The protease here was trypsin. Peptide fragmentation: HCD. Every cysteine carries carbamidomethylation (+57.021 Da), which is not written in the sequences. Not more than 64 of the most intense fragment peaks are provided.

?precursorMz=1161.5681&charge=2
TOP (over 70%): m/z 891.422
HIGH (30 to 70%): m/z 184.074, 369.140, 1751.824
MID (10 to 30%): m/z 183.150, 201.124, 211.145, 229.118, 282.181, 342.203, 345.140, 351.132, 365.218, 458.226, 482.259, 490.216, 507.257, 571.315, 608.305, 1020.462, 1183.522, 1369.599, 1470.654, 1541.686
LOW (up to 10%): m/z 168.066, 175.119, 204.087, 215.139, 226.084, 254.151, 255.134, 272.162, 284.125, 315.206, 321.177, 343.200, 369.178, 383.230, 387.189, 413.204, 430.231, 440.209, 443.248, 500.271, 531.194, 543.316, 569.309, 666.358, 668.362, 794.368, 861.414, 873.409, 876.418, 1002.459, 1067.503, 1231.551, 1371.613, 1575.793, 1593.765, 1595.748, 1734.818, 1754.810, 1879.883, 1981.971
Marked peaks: 321.177 -> y3 | 507.257 -> y4 | 608.305 -> y5 | 794.368 -> y7 | 891.422 -> y8 | 1020.462 -> y9 | 1183.522 -> y10 | 1369.599 -> y11 | 1470.654 -> y12 | 1541.686 -> y13 | 1751.824 -> y15 | 876.418 -> y15^2 | 1879.883 -> y17 | 229.118 -> b2 | 342.203 -> b3 | 443.248 -> b4 | 500.271 -> b5 | 571.315 -> b6 | 668.362 -> b7 | 873.409 -> y8-H2O | 1002.459 -> y9-H2O | 1734.818 -> y15-NH3 | 482.259 -> b5-H2O | 201.124 -> a2 | 543.316 -> a6 | 183.150 -> int PI-CO | 211.145 -> int PI | 215.139 -> int IT | 254.151 -> int ITG-H2O | 272.162 -> int ITG | 282.181 -> int API | 284.125 -> int EPG | 343.200 -> int ITGA | 383.230 -> int PIAT | 569.309 -> int PIATW
Proposed sequence: DIITGAPIATWYEPGETWSSK
Conf.: confident, 99%
Alternatives: -
Modified residues: none
Calculated mass: 2321.1216 Da
Intensity explained: 62%
Bonds covered: 16 of 20
Residues whose order the peaks leave open: D1-I2, G15-E16, S19-K21